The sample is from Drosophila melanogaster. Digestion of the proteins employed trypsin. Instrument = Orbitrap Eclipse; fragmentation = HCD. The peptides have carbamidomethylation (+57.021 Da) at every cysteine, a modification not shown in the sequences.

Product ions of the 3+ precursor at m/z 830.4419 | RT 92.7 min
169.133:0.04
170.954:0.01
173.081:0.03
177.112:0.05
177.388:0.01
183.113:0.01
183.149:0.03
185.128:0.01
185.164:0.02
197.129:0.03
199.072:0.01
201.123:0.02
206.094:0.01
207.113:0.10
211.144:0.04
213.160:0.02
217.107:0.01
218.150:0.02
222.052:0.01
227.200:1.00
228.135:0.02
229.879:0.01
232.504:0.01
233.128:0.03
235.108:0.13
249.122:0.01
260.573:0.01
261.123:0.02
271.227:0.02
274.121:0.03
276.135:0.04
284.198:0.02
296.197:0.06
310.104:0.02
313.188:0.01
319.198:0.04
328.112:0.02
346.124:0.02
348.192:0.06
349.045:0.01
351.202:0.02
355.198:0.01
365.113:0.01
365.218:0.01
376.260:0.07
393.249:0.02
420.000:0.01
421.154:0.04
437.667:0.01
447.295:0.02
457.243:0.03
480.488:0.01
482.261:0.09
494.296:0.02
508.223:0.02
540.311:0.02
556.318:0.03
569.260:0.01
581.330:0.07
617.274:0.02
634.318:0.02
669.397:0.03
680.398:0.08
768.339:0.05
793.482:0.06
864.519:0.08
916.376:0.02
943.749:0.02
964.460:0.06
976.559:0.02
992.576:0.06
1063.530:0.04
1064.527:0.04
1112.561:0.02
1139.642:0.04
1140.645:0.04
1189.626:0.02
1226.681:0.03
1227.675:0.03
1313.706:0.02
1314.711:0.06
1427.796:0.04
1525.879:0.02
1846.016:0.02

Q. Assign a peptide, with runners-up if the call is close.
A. SFICPYPVVLSSFQALVVYTAK
Confidence in the match: very strong

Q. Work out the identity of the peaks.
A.
- y2-NH3, 201.123
- a2, 207.113
- y2, 218.150
- b2, 235.108
- ALV internal, 284.198
- PVV internal, 296.197
- QAL internal, 313.188
- y3, 319.198
- b3, 348.192
- CPY internal, 421.154
- PYPV internal, 457.243
- y4, 482.261
- b4, 508.223
- y5, 581.330
- PYPVVL internal, 669.397
- y6, 680.398
- b6, 768.339
- y7, 793.482
- y8, 864.519
- b8, 964.460
- y9, 992.576
- b9, 1063.530
- b9+i, 1064.527
- y10, 1139.642
- y10+i, 1140.645
- y11, 1226.681
- y11+i, 1227.675
- y12, 1313.706